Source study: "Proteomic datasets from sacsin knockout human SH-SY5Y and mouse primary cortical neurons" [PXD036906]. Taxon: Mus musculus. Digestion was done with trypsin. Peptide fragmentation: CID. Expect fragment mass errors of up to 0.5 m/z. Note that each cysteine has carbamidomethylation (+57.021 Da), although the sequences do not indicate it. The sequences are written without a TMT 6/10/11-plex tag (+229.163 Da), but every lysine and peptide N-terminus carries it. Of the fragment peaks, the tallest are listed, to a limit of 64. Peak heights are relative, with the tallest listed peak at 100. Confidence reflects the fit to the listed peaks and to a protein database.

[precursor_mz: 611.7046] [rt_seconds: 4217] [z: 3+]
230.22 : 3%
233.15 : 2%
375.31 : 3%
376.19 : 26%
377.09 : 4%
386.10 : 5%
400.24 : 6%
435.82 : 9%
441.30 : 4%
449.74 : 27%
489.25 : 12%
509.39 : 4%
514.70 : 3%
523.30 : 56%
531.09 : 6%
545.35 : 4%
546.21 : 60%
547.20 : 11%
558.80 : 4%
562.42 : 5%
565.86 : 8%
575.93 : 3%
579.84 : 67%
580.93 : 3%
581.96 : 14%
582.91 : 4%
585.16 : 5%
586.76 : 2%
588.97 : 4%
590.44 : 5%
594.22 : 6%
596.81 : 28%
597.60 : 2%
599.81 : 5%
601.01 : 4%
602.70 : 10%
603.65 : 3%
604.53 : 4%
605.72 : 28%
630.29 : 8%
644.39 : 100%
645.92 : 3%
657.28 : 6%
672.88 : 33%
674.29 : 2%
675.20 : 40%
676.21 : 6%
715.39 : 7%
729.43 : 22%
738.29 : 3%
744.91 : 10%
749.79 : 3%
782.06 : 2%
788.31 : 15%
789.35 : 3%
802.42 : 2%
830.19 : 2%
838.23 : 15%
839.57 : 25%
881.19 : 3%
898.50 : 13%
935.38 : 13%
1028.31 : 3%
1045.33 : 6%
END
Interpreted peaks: y1 +K 376.19, y2 +L 489.25, y3 +G 546.21, y4 +E 675.20, y5 +L 788.31, y6 +F 935.38, y11++ 744.91, b6 898.50, b6++ 449.74, b7++ +F 523.30, b8++ +L 579.84, b9++ +E 644.39, b10++ +G 672.88, b11++ +L 729.43, y4-H2O 657.28, y8-NH3++ or y8-H2O++ 565.86, parent-H2O+++ 605.72, y1 isotope 377.09, y3 isotope 547.20, y4 isotope 676.21, y5 isotope 789.35
Sequence: DRGQLVFLEGLK [0.99]
Chemical formula: C78[13C]8H143N19[15N]2O22
Mass error: -0.3 ppm
Share of listed intensity explained: 70%
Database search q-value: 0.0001
Source protein: Elongator complex protein 6 (Elp6, Q8BK75)
Protein's organism: Mus musculus
Observed mass: 1832.092 Da
Residues whose order the peaks leave open: R2-V6